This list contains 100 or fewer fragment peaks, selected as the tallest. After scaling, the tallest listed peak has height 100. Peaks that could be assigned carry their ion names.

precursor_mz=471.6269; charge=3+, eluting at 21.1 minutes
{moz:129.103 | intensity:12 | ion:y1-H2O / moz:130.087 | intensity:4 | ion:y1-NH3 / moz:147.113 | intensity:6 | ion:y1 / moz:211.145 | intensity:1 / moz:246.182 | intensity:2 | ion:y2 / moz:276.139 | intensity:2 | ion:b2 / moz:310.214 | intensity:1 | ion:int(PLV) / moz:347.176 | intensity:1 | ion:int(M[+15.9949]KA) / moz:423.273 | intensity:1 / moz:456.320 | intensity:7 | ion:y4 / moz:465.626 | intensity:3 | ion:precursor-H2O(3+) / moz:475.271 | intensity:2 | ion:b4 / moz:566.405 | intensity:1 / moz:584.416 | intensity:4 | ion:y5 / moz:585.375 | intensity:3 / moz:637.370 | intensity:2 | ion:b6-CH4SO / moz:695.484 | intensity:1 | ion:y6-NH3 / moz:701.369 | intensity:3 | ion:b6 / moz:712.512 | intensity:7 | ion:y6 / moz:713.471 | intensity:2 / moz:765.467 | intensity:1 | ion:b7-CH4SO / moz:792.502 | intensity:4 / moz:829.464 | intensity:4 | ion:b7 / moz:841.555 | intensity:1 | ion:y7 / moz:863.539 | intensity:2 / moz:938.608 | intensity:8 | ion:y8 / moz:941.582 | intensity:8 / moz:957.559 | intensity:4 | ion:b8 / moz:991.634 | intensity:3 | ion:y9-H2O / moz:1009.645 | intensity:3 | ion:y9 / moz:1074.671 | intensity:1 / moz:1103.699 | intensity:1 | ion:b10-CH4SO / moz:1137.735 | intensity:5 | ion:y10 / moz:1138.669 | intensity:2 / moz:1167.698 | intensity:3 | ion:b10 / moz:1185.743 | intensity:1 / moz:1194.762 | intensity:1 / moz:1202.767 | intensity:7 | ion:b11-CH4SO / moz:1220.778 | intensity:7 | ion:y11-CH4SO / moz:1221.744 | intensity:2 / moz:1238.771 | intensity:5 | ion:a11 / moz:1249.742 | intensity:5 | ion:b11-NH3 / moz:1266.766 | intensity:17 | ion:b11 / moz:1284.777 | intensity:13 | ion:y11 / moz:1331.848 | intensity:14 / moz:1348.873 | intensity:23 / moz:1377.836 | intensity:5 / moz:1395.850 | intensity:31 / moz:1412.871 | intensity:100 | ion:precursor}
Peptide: KM[+15.9949]KAPEKKPLVK
Estimated probability: 0.99
Molecular formula: C64H117N17O16S
Monoisotopic mass: 1411.8585 Da
Precursor mass error: +0.3 ppm
Cleavages seen: 10 of 11
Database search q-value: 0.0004
Stretches of unproven order: P9-L10

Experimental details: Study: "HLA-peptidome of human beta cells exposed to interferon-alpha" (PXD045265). Source organism: Homo sapiens. Sample conditions: strain: ECN90 beta-cell line; material: pancreatic beta cells; treatment: interferon-alpha; fraction: even HPLC fractions pool. The workflow contained no protease digestion step. The measurements were made on Q Exactive HF.